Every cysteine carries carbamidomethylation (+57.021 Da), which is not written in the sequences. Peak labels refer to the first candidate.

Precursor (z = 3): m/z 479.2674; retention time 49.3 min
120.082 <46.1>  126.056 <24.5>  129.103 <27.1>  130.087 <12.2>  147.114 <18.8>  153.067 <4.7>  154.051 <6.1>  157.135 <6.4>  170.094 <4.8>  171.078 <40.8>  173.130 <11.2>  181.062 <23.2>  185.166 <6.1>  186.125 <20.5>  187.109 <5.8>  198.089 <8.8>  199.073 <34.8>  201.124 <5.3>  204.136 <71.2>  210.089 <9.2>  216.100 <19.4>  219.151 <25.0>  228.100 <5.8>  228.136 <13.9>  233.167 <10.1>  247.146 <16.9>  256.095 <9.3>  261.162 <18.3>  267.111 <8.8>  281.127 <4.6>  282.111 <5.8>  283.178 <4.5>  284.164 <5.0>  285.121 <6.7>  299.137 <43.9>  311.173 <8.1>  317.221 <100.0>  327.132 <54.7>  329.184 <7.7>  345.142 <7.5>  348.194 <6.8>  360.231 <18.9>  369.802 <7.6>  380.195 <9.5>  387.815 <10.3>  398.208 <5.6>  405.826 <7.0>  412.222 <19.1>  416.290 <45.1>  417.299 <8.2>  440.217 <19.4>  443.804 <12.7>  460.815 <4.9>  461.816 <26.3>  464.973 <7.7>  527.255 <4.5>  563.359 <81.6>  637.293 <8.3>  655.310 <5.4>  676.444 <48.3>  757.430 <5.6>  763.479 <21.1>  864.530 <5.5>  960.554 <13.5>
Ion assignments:
- y1, 147.11
- y2, 204.14
- y3, 317.22
- y4, 416.29
- y5, 563.36
- y6, 676.44
- y7, 763.48
- y8, 864.53
- b4, 345.14
- y1-H2O, 129.10
- y1-NH3, 130.09
- y2-H2O, 186.13
- y2-NH3, 187.11
- y9-H2O, 960.55
- b2-H2O, 199.07
- b3-H2O, 256.10
- b4-H2O, 327.13
- b5-H2O, 440.22
- b7-H2O, 655.31
- int. SL-CO, 173.13
- int. NT-H2O, 198.09
- int. SL, 201.12
- int. NT, 216.10
- int. FV-CO, 219.15
- int. IN, 228.14
- int. LF-CO, 233.17
- int. FV, 247.15
- int. LF, 261.16
- int. INT-H2O, 311.17
- int. INT, 329.18
- int. SLF, 348.19
- int. LFV, 360.23
- imm(F), 120.08
Potential peptides: {"ESGAINTSLFVLGK": 0.99}
Modifications: none; Theoretical neutral mass: 1434.7718 Da; Protein: Kinesin-like protein KIF22 (KIF22, Q14807); Residues: 293-306; Species: Homo sapiens; Precursor neutral mass: 1434.780 Da

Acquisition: The sample derives from Homo sapiens. The digesting enzyme was trypsin. Fragmented by HCD.